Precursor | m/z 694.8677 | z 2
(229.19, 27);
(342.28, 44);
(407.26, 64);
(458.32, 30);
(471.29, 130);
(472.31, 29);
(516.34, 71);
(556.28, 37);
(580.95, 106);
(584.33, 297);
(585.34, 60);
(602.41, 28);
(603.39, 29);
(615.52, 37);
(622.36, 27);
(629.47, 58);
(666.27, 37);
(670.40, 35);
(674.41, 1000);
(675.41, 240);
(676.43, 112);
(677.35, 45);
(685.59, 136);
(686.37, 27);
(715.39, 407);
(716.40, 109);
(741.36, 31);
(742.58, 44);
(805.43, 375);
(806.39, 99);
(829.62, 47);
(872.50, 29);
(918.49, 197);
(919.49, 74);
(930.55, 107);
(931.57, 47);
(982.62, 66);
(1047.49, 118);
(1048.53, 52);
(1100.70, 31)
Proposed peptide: DLLELMPGLMTR
Estimated confidence: 0.99
Modifications: none
Formula: C60H105N15O18S2
Calculated mass: 1387.7203 Da
Share of listed intensity explained: 78%
Bond coverage: 6 of 11
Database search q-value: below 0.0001
Source protein: Uncharacterized protein (A0A8W8IGH8)
Position in protein: 530-541
Observed mass: 1387.721 Da
Fragment matches: {"y3 +MTR": 407.26, "y6 +PGL": 674.41, "y7 +M": 805.43, "y8 +L": 918.49, "y9 +E": 1047.49, "y10 2+ +L": 580.95, "b2 +DL": 229.19, "b3 +L": 342.28, "b4 +E": 471.29, "b5 +L": 584.33, "b6 +M": 715.39, "b9 +PGL": 982.62, "a5": 556.28, "b4 isotope": 472.31, "b5 isotope": 585.34, "y6 isotope": 675.41, "b6 isotope": 716.40, "y7 isotope": 806.39, "y8 isotope": 919.49, "y9 isotope": 1048.53}

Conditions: Organism of origin: Magallana gigas. Protease for the digest: trypsin. Fragment m/z values are accurate only to about 0.5.